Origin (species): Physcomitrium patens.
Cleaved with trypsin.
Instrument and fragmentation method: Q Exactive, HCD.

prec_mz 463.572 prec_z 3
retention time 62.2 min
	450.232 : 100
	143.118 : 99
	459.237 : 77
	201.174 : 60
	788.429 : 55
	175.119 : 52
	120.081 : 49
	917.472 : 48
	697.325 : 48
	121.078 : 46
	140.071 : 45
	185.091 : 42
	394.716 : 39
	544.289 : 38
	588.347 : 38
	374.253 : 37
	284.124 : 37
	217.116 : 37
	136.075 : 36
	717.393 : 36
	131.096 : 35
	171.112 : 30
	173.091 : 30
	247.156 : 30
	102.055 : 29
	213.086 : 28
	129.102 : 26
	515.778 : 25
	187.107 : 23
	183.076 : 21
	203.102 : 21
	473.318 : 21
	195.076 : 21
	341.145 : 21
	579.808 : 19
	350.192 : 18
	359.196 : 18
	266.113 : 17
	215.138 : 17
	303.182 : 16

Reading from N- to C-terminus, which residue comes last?
The residue is arginine (R).

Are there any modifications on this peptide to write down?
No, there is none to report.

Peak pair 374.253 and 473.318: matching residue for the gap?
The match is valine (V): gap 99.065, residue mass 99.068.

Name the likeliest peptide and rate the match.
ETAGIEAEDVAKR
Confidence: secure, 99%

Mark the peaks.
a1 102.055 | internal GI-CO 143.118 | internal GI 171.112 | internal TA 173.091 | y1 175.119 | a2 203.102 | b2-H2O 213.086 | b3-H2O 284.124 | b4-H2O 341.145 | y6-H2O 2+ 350.192 | y6 2+ 359.196 | y3 374.253 | y7 2+ 394.716 | y8-H2O 2+ 450.232 | y8 2+ 459.237 | y4 473.318 | y9 2+ 515.778 | y10 2+ 544.289 | y11 2+ 579.808 | y5 588.347 | y6 717.393 | y7 788.429 | y8 917.472

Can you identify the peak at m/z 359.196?
Ion y6 2+ is the peak at m/z 359.196: the last 6 residues (EDVAKR), charge 2+.